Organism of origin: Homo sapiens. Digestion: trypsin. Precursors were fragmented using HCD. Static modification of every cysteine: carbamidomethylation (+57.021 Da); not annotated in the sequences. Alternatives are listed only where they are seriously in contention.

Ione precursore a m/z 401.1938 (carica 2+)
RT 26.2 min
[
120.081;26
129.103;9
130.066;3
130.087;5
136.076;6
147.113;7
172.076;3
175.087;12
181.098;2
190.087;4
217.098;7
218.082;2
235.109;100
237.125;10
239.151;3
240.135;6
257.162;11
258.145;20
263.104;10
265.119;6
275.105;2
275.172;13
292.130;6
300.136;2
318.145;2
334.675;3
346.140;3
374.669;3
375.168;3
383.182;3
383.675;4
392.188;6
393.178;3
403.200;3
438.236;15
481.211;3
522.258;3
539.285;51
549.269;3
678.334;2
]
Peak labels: 120.081 -> imm(F) | 129.103 -> y1-H2O | 130.087 -> y1-NH3 | 136.076 -> imm(Y) | 147.113 -> y1 | 235.109 -> a2 | 237.125 -> int(TY-CO) | 257.162 -> y2-H2O | 258.145 -> y2-NH3 | 263.104 -> b2 | 265.119 -> int(TY) | 275.172 -> y2 | 292.130 -> int(YQ) | 334.675 -> y5-H2O 2+ | 346.140 -> b3-H2O | 375.168 -> int(TYQ-H2O) | 392.188 -> prec-H2O 2+ | 393.178 -> int(TYQ) | 438.236 -> y3 | 522.258 -> y4-NH3 | 539.285 -> y4
Interpretation: DFTYQK, probability 0.95
Chemical formula: C37H52N8O12
Calculated monoisotopic mass: 800.3705 Da
Precursor error: +3.2 ppm
Explained intensity: 82%
From protein: Protein FAM13A (FAM13A, O94988)
Measured neutral mass: 800.373 Da
Order not shown by the fragments: D1-F2